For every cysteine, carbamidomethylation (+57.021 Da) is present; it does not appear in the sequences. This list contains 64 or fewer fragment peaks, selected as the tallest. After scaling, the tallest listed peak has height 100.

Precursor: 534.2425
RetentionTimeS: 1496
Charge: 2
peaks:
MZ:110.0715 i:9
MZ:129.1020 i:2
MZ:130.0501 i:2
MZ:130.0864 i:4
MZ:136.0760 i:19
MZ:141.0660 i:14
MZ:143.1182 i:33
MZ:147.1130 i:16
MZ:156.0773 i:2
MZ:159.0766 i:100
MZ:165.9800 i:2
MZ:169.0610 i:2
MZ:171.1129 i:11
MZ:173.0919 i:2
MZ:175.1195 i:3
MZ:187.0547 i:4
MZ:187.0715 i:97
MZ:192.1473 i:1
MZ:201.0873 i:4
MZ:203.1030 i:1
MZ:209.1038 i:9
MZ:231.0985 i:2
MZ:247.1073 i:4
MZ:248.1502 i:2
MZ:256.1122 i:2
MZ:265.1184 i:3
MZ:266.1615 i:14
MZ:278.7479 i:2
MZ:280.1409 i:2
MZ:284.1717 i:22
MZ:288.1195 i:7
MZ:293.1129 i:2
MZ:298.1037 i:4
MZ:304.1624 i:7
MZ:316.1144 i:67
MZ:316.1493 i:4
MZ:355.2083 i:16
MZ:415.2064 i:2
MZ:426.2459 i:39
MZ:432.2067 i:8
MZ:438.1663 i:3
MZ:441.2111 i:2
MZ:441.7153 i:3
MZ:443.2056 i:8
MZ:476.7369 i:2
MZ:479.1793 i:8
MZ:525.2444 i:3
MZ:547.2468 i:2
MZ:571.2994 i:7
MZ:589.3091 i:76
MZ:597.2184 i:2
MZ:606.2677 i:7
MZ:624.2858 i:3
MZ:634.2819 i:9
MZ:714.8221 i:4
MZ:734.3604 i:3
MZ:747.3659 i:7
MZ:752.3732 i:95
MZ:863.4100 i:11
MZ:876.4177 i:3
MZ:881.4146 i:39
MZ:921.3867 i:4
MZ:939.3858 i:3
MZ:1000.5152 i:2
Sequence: DAEYYAAHK (confidence 99%)
Theoretical neutral mass: 1066.4720 Da | Error: -1.4 ppm | Bonds covered: 7 of 8 | From protein: Erlin-1 (ERLIN1, O75477) | Organism: Homo sapiens | Measured neutral mass: 1066.470 Da | Order not fixed by the main ion series: D1-A2
Peak annotations:
110.0715 imm. H
129.1020 y1-H2O
130.0864 y1-NH3
136.0760 imm. Y
147.1130 y1
159.0766 a2
169.0610 b2-H2O
173.0919 int AE-CO
187.0715 b2
201.0873 int AE
209.1038 int AH
265.1184 int EY-CO
266.1615 y2-H2O
280.1409 int AAH
284.1717 y2
288.1195 a3
293.1129 int EY
298.1037 b3-H2O
316.1144 b3
355.2083 y3
426.2459 y4
432.2067 y7-H2O++
441.2111 y7++
443.2056 int YAAH
479.1793 b4
589.3091 y5
752.3732 y6
863.4100 y7-H2O
881.4146 y7

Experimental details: Species sampled: Homo sapiens. Fragmentation | HCD.